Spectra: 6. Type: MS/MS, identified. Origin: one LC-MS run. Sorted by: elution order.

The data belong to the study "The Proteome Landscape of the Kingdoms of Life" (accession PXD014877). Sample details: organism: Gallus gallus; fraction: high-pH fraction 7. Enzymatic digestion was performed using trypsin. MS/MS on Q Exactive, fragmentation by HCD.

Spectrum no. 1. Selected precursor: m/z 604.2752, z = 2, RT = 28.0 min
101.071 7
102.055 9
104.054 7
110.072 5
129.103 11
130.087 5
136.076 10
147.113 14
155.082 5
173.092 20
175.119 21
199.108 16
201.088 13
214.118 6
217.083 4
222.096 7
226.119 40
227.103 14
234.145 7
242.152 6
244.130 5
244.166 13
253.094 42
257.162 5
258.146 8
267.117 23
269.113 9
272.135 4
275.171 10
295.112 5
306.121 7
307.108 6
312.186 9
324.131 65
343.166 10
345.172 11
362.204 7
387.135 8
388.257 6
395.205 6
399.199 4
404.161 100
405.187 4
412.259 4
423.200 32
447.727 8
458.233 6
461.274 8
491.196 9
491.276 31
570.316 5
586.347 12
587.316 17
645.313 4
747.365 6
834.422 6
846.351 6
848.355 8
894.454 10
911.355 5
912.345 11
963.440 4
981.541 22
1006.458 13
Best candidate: AEGDC[+57.0215]NVVQSK at M+1 (prob. 0.90)
Bonds covered: 6 of 10
Marked peaks:
147.113: y1
234.145: y2
362.204: y3
461.274: y4
834.422: y7
1006.458: y9
201.088: b2
129.103: y1-H2O
130.087: y1-NH3
345.172: y3-NH3
173.092: a2
101.071: immonium Q
102.055: immonium E

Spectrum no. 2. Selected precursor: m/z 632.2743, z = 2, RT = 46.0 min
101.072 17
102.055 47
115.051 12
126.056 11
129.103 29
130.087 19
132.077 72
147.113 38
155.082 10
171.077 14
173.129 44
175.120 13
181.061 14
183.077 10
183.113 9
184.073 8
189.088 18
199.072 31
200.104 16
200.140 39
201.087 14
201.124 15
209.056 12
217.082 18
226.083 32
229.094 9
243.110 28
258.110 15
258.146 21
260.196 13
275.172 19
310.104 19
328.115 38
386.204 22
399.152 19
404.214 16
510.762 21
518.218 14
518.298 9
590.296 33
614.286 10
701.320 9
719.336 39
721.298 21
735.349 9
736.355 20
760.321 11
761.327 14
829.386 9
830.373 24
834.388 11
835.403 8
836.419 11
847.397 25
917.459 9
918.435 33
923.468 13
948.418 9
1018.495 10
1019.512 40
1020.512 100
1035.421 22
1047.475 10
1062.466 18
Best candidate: ESEAQEWQ[+0.9840]QK (prob. 0.90)
Bonds covered: 8 of 9
Marked peaks:
147.113: y1
275.172: y2
404.214: y3
590.296: y4
719.336: y5
847.397: y6
918.435: y7
1047.475: y8
217.082: b2
129.103: y1-H2O
130.087: y1-NH3
258.146: y2-NH3
386.204: y3-H2O
701.320: y5-H2O
829.386: y6-H2O
830.373: y6-NH3
199.072: b2-H2O
328.115: b3-H2O
399.152: b4-H2O
102.055: a1
189.088: a2
101.072: immonium Q

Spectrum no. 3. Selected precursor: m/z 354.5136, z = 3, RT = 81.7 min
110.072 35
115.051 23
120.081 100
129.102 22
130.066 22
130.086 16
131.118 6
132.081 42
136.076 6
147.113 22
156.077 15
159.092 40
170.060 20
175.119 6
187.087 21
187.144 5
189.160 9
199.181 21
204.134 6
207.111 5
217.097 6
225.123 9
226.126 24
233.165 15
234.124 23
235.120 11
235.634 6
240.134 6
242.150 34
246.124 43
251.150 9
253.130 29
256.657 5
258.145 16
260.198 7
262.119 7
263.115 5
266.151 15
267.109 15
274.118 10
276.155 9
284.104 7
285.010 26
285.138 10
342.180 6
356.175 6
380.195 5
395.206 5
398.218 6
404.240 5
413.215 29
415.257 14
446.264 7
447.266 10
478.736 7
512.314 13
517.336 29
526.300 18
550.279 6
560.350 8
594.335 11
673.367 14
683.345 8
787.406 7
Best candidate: SWNFIHEK at M+1 (prob. 0.99)
Bonds covered: 6 of 7
Marked peaks:
147.113: y1
276.155: y2
413.215: y3
207.111: y3 2+
526.300: y4
673.367: y5
787.406: y6
274.118: b2
129.102: y1-H2O
130.086: y1-NH3
258.145: y2-H2O
130.066: y2-NH3 2+
395.206: y3-H2O
478.736: y7-NH3 2+
246.124: a2
380.195: internal-IHE
398.218: internal-FIH
110.072: immonium H
120.081: immonium F
159.092: immonium W

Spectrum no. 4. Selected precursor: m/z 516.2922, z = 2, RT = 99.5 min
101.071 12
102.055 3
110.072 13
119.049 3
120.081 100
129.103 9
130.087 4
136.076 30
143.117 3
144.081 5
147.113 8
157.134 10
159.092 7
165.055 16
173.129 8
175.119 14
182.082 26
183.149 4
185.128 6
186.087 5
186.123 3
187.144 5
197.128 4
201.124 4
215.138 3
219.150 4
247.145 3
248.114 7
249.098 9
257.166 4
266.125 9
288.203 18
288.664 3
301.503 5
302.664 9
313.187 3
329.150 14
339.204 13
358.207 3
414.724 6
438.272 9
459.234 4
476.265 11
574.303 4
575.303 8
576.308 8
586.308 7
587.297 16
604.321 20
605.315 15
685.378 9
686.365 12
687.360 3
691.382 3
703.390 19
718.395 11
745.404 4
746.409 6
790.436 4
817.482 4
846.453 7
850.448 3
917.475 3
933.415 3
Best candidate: LAQLEAMVR at M+1 (prob. 0.99)
Bonds covered: 6 of 8
Marked peaks:
175.119: y1
476.265: y4
605.315: y5
718.395: y6
846.453: y7
917.475: y8
185.128: b2
313.187: b3
257.166: y2-NH3
459.234: y4-NH3
587.297: y5-H2O
414.724: y7-H2O 2+
157.134: a2
101.071: immonium Q
102.055: immonium E

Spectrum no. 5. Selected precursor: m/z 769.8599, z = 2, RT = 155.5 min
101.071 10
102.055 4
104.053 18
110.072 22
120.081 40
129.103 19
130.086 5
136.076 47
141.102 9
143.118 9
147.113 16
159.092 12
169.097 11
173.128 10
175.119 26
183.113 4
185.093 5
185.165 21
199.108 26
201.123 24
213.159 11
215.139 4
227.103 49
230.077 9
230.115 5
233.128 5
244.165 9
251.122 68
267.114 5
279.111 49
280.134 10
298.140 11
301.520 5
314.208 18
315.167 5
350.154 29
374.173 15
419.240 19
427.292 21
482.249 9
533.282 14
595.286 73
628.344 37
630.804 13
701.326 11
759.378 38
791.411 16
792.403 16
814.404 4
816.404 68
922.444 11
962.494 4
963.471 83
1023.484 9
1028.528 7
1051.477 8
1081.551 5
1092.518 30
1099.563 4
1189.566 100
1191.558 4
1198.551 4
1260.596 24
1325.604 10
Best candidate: MFAPEFGPENPFR (prob. 0.99)
Bonds covered: 9 of 12
Marked peaks:
175.119: y1
419.240: y3
533.282: y4
759.378: y6
816.404: y7
963.471: y8
1092.518: y9
1189.566: y10
595.286: y10 2+
1260.596: y11
630.804: y11 2+
350.154: b3
251.122: a2
141.102: internal-AP-CO
169.097: internal-AP
199.108: internal-PE-CO
227.103: internal-PE
298.140: internal-APE
374.173: internal-PEF
102.055: immonium E
104.053: immonium M
120.081: immonium F

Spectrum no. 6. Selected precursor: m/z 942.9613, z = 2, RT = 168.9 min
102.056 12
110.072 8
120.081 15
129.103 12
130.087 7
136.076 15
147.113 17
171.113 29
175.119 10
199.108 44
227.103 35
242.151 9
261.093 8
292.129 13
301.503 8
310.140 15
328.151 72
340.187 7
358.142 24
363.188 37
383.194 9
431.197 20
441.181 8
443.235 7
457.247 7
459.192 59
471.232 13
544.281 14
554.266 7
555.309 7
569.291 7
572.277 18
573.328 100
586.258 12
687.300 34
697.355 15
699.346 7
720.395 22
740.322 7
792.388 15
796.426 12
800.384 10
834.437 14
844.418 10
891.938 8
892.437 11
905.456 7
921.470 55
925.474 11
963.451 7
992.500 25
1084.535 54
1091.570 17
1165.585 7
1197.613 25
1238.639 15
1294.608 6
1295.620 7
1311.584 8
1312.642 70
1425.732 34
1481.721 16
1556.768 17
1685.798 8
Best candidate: TPEMIDLYSNFPISEK at M+1 (prob. 0.99)
Bonds covered: 13 of 15
Marked peaks:
147.113: y1
363.188: y3
573.328: y5
720.395: y6
834.437: y7
921.470: y8
1084.535: y9
1197.613: y10
1312.642: y11
1425.732: y12
1556.768: y13
1685.798: y14
891.938: y15 2+
199.108: b2
328.151: b3
459.192: b4
572.277: b5
687.300: b6
800.384: b7
963.451: b8
1311.584: b11
129.103: y1-H2O
130.087: y1-NH3
555.309: y5-H2O
1295.620: y11-NH3
310.140: b3-H2O
441.181: b4-H2O
554.266: b5-H2O
171.113: a2
431.197: a4
544.281: a5
227.103: internal-PE
261.093: internal-EM
358.142: internal-PEM
586.258: internal-PEMID
102.056: immonium E
120.081: immonium F
136.076: immonium Y
892.437: y15 2+ isotope